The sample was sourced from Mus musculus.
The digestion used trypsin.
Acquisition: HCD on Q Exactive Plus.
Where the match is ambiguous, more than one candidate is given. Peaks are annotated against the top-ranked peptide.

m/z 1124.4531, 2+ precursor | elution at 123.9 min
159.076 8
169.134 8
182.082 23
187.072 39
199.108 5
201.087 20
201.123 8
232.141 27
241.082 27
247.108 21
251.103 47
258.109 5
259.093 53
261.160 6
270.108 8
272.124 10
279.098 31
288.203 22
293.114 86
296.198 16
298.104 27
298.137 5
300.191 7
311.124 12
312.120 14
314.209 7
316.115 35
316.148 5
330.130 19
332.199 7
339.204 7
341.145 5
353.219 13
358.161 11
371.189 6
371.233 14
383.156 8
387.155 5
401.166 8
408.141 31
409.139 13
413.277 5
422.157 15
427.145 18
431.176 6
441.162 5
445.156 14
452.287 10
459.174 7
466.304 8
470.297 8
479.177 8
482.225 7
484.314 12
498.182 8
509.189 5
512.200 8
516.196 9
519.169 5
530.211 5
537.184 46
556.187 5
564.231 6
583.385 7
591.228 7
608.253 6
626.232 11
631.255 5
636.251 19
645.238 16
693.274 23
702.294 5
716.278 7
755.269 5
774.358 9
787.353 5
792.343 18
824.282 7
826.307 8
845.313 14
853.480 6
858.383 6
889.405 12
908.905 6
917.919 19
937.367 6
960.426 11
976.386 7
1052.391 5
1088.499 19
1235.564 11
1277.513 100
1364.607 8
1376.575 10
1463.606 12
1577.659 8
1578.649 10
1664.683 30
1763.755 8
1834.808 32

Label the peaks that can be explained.
182.082 y1
311.124 y2
626.232 y5
755.269 y6
826.307 y7
279.098 b2
408.141 b3
537.184 b4
636.251 b5
693.274 b6
792.343 b7
293.114 y2-H2O
422.157 y3-H2O
479.177 y4-H2O
519.169 b4-H2O
976.386 b9-H2O
251.103 a2
509.189 a4
608.253 a5
272.124 internal-GVD
298.104 internal-EEG-H2O
312.120 internal-EAE-H2O
316.115 internal-EEG
330.130 internal-EAE
358.161 internal-EEV
387.155 internal-AEEG
401.166 internal-EAEA
431.176 internal-DSVE
445.156 internal-EEGE
459.174 internal-EAEE

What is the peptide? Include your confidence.
DYEEVGVDSVEAEAEEGEEY, 99%